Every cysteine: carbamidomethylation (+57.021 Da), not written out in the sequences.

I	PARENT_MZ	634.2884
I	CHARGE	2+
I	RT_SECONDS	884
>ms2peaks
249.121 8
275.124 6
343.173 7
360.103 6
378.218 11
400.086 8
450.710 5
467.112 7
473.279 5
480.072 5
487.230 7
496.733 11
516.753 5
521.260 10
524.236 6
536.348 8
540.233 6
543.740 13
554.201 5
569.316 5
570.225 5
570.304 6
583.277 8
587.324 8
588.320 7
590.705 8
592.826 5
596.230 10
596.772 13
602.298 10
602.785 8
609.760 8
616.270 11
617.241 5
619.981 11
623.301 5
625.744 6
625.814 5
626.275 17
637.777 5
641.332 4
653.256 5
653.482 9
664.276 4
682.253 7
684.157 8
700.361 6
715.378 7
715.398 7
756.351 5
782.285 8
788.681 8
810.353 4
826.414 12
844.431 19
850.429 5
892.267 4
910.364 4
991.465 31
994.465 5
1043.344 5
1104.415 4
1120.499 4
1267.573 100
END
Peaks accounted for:
ion	m/z
a2	249.121
y3-NH3	343.173
y4	473.279
y8-H2O 2+	487.230
b8-NH3 2+	524.236
y5-NH3	570.304
y5	587.324
b9 2+	596.772
y6	715.378
y7-H2O	826.414
y7	844.431
y8	991.465
y9	1120.499
prec	1267.573
Peptide call: FEM(+15.99)EQNLRQG
Conf.: almost certain, 99%
Chemical formula: C52H82N16O19S | Monoisotopic mass: 1266.5663 Da | Precursor error: -3.2 ppm | Source protein: Keratin, type I cytoskeletal 9 (KRT9, P35527) | Protein positions: 243-252 | Protein's organism: Homo sapiens | Precursor neutral mass: 1266.562 Da | Specificity: one end was not made by the enzyme | Residues whose order the peaks leave open: L7-Q9

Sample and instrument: The biological source of the sample is Arabidopsis thaliana. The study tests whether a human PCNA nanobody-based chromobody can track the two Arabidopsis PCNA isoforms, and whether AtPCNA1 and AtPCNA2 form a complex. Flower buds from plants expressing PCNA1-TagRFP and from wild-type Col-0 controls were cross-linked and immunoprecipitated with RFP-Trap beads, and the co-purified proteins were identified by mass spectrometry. Sample details: material: flower buds; treatment: pull-down with RFP-Trap; extract: formaldehyde cross-linked RFP-Trap immunoprecipitate. Proteins were subjected to digestion with trypsin. Instrument used: timsTOF Pro 2.